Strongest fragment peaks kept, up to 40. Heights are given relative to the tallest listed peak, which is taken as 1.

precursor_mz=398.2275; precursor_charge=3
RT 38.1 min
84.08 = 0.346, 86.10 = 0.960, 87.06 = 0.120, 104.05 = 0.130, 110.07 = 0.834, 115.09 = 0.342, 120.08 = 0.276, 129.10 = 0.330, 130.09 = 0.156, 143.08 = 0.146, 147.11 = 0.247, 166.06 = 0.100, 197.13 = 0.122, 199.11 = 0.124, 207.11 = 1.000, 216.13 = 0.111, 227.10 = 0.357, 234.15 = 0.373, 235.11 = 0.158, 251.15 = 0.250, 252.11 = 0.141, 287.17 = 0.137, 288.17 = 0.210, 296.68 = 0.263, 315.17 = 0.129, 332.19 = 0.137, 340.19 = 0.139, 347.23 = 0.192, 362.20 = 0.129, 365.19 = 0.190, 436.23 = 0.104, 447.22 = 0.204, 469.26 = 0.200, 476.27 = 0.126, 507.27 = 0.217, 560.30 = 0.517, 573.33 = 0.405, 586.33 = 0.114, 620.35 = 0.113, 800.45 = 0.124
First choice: AALHNLPEISK, 0.99
Molecular formula: C53H89N15O16
Precursor error: -0.4 ppm
Species: Dicentrarchus labrax
Observed mass: 1191.661 Da
Order not fixed by the main ion series: none
Peak identities:
84.08 = 0.346 = immonium K-NH3, 86.10 = 0.960 = immonium L/I, 87.06 = 0.120 = immonium N, 104.05 = 0.130 = unknown, 110.07 = 0.834 = immonium H, 115.09 = 0.342 = a2, 120.08 = 0.276 = unknown, 129.10 = 0.330 = y1-H2O, 130.09 = 0.156 = y1-NH3, 143.08 = 0.146 = b2, 147.11 = 0.247 = y1, 166.06 = 0.100 = unknown, 197.13 = 0.122 = unknown, 199.11 = 0.124 = internal PE-CO, 207.11 = 1.000 = unknown, 216.13 = 0.111 = y2-H2O, 227.10 = 0.357 = internal PE, 234.15 = 0.373 = y2, 235.11 = 0.158 = unknown, 251.15 = 0.250 = internal LH, 252.11 = 0.141 = internal HN, 287.17 = 0.137 = y5^2, 288.17 = 0.210 = unknown, 296.68 = 0.263 = unknown, 315.17 = 0.129 = unknown, 332.19 = 0.137 = unknown, 340.19 = 0.139 = internal LPE, 347.23 = 0.192 = y3, 362.20 = 0.129 = unknown, 365.19 = 0.190 = internal LHN, 436.23 = 0.104 = internal ALHN, 447.22 = 0.204 = unknown, 469.26 = 0.200 = y8^2, 476.27 = 0.126 = y4, 507.27 = 0.217 = b5, 560.30 = 0.517 = unknown, 573.33 = 0.405 = y5, 586.33 = 0.114 = unknown, 620.35 = 0.113 = b6, 800.45 = 0.124 = y7

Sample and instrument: Sample: Dicentrarchus labrax. Protease: trypsin. Run on Q Exactive.